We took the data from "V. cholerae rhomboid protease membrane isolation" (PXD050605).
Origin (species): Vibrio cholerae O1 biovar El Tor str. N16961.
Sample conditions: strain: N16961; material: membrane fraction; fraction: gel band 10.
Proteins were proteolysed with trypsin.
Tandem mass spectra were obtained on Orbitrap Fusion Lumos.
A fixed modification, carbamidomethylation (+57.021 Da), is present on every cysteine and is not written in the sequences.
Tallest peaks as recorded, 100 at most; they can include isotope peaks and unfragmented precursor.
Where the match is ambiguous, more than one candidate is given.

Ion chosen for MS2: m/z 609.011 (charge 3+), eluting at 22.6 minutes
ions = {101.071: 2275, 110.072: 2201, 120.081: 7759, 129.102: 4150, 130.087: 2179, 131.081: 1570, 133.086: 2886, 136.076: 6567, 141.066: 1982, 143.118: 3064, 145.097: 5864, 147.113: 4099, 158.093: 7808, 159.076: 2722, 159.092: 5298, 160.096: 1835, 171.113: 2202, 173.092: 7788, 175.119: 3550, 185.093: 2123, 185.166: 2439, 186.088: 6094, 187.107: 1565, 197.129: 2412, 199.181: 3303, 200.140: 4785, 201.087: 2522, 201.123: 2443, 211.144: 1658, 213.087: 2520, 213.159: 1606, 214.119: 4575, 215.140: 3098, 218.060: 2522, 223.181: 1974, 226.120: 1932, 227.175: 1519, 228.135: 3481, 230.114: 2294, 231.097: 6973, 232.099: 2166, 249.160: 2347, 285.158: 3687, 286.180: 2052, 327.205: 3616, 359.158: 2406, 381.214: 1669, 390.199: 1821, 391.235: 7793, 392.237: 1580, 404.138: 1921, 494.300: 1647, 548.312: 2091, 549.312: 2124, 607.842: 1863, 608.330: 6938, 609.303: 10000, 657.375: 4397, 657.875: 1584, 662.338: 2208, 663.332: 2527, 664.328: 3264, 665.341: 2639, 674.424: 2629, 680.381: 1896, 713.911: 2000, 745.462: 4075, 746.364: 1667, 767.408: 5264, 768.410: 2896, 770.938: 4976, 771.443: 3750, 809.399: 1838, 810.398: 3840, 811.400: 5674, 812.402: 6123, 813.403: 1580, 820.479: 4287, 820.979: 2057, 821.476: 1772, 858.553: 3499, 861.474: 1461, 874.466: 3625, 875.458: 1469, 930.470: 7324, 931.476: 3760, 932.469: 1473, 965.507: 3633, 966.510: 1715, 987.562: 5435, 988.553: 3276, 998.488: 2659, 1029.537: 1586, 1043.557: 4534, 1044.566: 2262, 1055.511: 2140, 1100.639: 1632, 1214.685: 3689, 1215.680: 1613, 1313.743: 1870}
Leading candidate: NAVNIVNIIKENINEK (99%)
PTMs: none
Theoretical neutral mass: 1824.0105 Da
Intensity explained: 24%
Backbone bonds with an ion: 11 of 15
Taxon: Vibrio cholerae
Ion assignments:
y1-H2O: 129.102
y1-NH3: 130.087
y1: 147.113
a2: 158.093
b2: 186.088
b3: 285.158
internal VNI: 327.205
y3: 390.199
y11(2+): 657.375
y11(2+) iso1: 657.875
y12(2+): 713.911
y6: 746.364
y13(2+): 770.938
y13(2+) iso1: 771.443
y14(2+): 820.479
y14(2+) iso1: 820.979
y14(2+) iso2: 821.476
y7: 874.466
y8: 987.562
y9: 1100.639
y10: 1214.685
y10 iso1: 1215.680
y11: 1313.743